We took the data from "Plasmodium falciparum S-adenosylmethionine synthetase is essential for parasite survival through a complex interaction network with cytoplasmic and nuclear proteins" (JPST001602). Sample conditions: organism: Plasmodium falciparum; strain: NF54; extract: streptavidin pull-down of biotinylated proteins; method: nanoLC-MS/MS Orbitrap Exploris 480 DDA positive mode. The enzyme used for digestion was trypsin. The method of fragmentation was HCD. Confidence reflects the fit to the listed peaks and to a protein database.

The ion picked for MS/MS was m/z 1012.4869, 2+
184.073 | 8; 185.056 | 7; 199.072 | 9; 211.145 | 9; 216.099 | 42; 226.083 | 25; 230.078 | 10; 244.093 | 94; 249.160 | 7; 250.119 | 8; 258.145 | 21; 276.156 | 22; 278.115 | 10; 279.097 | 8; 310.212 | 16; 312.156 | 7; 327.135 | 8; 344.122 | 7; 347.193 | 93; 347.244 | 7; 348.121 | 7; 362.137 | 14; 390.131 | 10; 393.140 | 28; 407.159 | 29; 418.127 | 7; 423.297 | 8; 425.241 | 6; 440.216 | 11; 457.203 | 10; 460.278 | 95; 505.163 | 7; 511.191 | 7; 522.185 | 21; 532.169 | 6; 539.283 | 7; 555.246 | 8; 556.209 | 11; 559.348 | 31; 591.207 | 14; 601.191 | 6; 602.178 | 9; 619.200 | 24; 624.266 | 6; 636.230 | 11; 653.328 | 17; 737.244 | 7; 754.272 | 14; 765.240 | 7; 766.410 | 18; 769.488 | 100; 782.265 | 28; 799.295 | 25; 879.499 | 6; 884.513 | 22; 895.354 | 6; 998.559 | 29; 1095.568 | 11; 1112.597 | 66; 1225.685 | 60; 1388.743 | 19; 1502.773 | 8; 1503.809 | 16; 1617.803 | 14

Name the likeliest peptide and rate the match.
NEYDNYLNNDPLVIAEK 99%

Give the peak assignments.
211.145 -> PL internal | 216.099 -> a2 | 226.083 -> b2-H2O | 230.078 -> DN internal | 244.093 -> b2 | 250.119 -> NY-CO internal | 258.145 -> y2-H2O | 276.156 -> y2 | 278.115 -> NY internal | 279.097 -> YD internal | 310.212 -> PLV internal | 344.122 -> NND internal | 347.193 -> y3 | 390.131 -> b3-NH3 | 393.140 -> YDN internal | 407.159 -> b3 | 423.297 -> PLVI internal | 425.241 -> DPLV internal | 440.216 -> NDPL internal | 457.203 -> LNND internal | 460.278 -> y4 | 505.163 -> b4-NH3 | 522.185 -> b4 | 556.209 -> YDNY internal | 559.348 -> y5 | 619.200 -> b5-NH3 | 636.230 -> b5 | 769.488 -> y7 | 782.265 -> b6-NH3 | 799.295 -> b6 | 884.513 -> y8 | 895.354 -> b7-NH3 | 998.559 -> y9 | 1095.568 -> y10-NH3 | 1112.597 -> y10 | 1225.685 -> y11 | 1388.743 -> y12 | 1502.773 -> y13 | 1617.803 -> y14

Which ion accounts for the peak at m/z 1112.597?
The peak at m/z 1112.597 is y10: the last 10 residues (NNDPLVIAEK), charge 1+.

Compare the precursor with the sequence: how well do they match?
The mass error is +2.9 ppm, as the calculated m/z is 1012.4840.